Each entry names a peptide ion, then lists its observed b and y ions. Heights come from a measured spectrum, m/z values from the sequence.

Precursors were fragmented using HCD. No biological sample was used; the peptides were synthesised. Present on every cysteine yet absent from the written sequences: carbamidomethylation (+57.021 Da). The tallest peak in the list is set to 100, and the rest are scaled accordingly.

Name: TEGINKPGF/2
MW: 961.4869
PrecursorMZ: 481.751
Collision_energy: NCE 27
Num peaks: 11
166.0863 21 y1
223.1077 3 y2
231.0975 46 b2
288.1190 16 b3
320.1605 10 y3
448.2554 7 y4
562.2984 26 y5
675.3824 5 y6
732.4039 100 y7
797.4152 3 b8
861.4465 5 y8

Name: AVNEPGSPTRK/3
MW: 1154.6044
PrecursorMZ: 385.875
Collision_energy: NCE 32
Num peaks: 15
147.1128 8 y1
171.1128 25 b2
251.1608 11 y4²⁺
285.1557 4 b3
303.2139 3 y2
323.1876 4 y6²⁺
371.7140 73 y7²⁺
404.2616 6 y3
493.2567 5 y9²⁺
501.3144 50 y4
568.2725 3 b6
588.3464 13 y5
645.3679 47 y6
742.4206 100 y7
871.4632 3 y8

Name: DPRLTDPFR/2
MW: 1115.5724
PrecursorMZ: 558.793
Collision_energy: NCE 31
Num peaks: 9
175.1190 3 y1
419.2401 36 y3
452.7536 1 y7²⁺
501.2800 100 y8²⁺
534.2671 1 y4
583.3198 37 b5
635.3148 1 y5
698.3468 2 b6
748.3988 2 y6

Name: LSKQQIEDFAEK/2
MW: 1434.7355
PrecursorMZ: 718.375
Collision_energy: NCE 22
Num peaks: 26
147.1128 15 y1
201.1234 4 b2
276.1554 12 y2
329.2183 22 b3
347.1925 10 y3
426.2109 1 y7²⁺
457.2769 28 b4
494.2609 41 y4
554.2695 3 y9²⁺
580.8010 2 b10²⁺
585.3355 14 b5
609.2878 17 y5
618.3170 100 y10²⁺
645.3223 5 b11²⁺
661.8329 47 y11²⁺
698.4196 21 b6
738.3304 29 y6
827.4622 8 b7
851.4146 21 y7
942.4891 23 b8
979.4731 25 y8
1089.5575 8 b9
1107.5317 38 y9
1160.5946 8 b10
1235.6266 3 y10
1289.6372 11 b11